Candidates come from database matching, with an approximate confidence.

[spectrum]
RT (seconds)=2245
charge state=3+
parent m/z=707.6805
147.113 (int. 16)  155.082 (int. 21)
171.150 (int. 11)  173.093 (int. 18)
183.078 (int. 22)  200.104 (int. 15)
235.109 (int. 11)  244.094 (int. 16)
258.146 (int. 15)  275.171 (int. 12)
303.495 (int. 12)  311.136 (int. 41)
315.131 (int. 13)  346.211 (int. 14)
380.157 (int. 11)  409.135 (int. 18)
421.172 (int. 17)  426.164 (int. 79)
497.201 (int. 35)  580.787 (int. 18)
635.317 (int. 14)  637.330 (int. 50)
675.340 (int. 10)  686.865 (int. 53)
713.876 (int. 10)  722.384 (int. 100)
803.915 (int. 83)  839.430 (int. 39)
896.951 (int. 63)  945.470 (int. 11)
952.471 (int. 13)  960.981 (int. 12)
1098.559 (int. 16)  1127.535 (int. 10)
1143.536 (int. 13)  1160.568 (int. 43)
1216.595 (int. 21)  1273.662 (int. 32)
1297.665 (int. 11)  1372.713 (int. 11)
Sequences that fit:
1) EAQDAYAVLSQNRAEEAQK (secure)
Elemental formula: C88H141N27O34
Intensity explained: 86%
Bond coverage: 13 of 18
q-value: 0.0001
Assignments: 147.113 -> y1 | 275.171 -> y2 | 346.211 -> y3 | 675.340 -> y6 | 945.470 -> y8 | 1160.568 -> y10 | 580.787 -> y10^2 | 1273.662 -> y11 | 637.330 -> y11^2 | 1372.713 -> y12 | 686.865 -> y12^2 | 722.384 -> y13^2 | 803.915 -> y14^2 | 839.430 -> y15^2 | 896.951 -> y16^2 | 960.981 -> y17^2 | 258.146 -> y2-NH3 | 1143.536 -> y10-NH3 | 713.876 -> y13-NH3^2 | 952.471 -> y17-NH3^2 | 183.078 -> b2-H2O | 311.136 -> b3-H2O | 426.164 -> b4-H2O | 497.201 -> b5-H2O | 173.093 -> a2 | 200.104 -> internal AQ | 235.109 -> internal AY | 244.094 -> internal QD | 315.131 -> internal AQD | 421.172 -> internal DAYA

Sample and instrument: Species: Drosophila melanogaster. Peptides were generated by digestion with trypsin. The instrument in this experiment was Q Exactive HF; ions were fragmented by HCD.